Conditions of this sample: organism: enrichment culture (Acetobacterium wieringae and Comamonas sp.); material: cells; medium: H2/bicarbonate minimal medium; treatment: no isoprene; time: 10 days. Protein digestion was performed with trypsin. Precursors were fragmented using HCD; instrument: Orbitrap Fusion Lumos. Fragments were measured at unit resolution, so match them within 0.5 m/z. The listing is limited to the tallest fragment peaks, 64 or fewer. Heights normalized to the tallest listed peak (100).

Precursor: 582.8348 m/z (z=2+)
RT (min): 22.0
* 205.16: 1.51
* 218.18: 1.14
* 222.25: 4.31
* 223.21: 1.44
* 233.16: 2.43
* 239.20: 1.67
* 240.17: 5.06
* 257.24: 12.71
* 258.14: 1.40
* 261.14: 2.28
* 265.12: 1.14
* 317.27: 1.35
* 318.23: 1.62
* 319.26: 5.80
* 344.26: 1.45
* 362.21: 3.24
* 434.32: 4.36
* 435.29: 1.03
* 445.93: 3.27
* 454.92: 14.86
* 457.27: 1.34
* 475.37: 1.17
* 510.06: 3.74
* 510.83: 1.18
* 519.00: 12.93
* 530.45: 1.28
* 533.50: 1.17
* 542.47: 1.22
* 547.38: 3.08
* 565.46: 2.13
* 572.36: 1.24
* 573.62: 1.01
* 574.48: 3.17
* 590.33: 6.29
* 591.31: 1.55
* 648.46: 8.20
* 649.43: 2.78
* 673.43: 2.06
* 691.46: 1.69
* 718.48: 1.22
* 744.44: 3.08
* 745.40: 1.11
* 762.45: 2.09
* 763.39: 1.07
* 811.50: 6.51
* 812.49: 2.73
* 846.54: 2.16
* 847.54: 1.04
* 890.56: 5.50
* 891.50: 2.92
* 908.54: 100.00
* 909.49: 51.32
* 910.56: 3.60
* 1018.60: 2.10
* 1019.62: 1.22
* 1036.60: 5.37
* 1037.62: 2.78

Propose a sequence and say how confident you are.
KKPYTIDTAK (0.99)

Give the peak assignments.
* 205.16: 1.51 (unassigned)
* 218.18: 1.14 (unassigned)
* 222.25: 4.31 (unassigned)
* 223.21: 1.44 (unassigned)
* 233.16: 2.43 (unassigned)
* 239.20: 1.67 (unassigned)
* 240.17: 5.06 (b2-NH3)
* 257.24: 12.71 (b2)
* 258.14: 1.40 (unassigned)
* 261.14: 2.28 (unassigned)
* 265.12: 1.14 (unassigned)
* 317.27: 1.35 (unassigned)
* 318.23: 1.62 (unassigned)
* 319.26: 5.80 (y3)
* 344.26: 1.45 (unassigned)
* 362.21: 3.24 (unassigned)
* 434.32: 4.36 (y4)
* 435.29: 1.03 (y4 13C)
* 445.93: 3.27 (unassigned)
* 454.92: 14.86 (y8++)
* 457.27: 1.34 (unassigned)
* 475.37: 1.17 (unassigned)
* 510.06: 3.74 (unassigned)
* 510.83: 1.18 (unassigned)
* 519.00: 12.93 (y9++)
* 530.45: 1.28 (unassigned)
* 533.50: 1.17 (unassigned)
* 542.47: 1.22 (unassigned)
* 547.38: 3.08 (y5)
* 565.46: 2.13 (unassigned)
* 572.36: 1.24 (unassigned)
* 573.62: 1.01 (unassigned)
* 574.48: 3.17 (unassigned)
* 590.33: 6.29 (a5)
* 591.31: 1.55 (unassigned)
* 648.46: 8.20 (y6)
* 649.43: 2.78 (y6 13C)
* 673.43: 2.06 (unassigned)
* 691.46: 1.69 (unassigned)
* 718.48: 1.22 (unassigned)
* 744.44: 3.08 (unassigned)
* 745.40: 1.11 (unassigned)
* 762.45: 2.09 (unassigned)
* 763.39: 1.07 (unassigned)
* 811.50: 6.51 (y7)
* 812.49: 2.73 (y7 13C)
* 846.54: 2.16 (b7)
* 847.54: 1.04 (b7 13C)
* 890.56: 5.50 (y8-H2O)
* 891.50: 2.92 (unassigned)
* 908.54: 100.00 (y8)
* 909.49: 51.32 (y8 13C)
* 910.56: 3.60 (unassigned)
* 1018.60: 2.10 (unassigned)
* 1019.62: 1.22 (unassigned)
* 1036.60: 5.37 (y9)
* 1037.62: 2.78 (y9 13C)